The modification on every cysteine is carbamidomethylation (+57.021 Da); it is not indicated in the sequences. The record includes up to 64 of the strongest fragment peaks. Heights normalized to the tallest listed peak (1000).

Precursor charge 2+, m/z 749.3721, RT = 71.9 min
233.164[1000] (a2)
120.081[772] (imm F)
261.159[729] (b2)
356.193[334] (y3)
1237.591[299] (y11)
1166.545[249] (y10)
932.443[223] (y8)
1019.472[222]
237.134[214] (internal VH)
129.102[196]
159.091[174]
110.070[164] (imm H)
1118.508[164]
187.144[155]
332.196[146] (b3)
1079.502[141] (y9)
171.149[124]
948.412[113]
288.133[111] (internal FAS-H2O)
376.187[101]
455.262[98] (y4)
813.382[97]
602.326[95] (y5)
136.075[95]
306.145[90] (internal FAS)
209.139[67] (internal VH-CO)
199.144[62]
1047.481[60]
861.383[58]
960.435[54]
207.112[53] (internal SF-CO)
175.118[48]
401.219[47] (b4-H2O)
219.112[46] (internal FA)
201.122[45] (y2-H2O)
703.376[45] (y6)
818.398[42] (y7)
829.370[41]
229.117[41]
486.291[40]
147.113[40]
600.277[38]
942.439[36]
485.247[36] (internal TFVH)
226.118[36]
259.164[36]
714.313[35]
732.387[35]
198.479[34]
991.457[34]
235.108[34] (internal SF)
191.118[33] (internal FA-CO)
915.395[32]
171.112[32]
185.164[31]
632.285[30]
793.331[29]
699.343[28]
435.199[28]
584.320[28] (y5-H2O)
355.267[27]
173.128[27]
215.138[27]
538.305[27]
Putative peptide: IFASFNDTFVHVT - 99%
Modifications: none
Formula: C71H100N16O20
Precursor error: -0.2 ppm
Bond coverage: 9 of 12
Protein match: 40S ribosomal protein S14 (SMACR_02109, A0A8S8ZK84)
Protein positions: 32-44
Neutral mass: 1496.730 Da
Residues the ladder does not order: I1-F2, H11-T13

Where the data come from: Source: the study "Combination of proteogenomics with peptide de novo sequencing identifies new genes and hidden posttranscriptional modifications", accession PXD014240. Source species: Sordaria macrospora. Digestion: trypsin.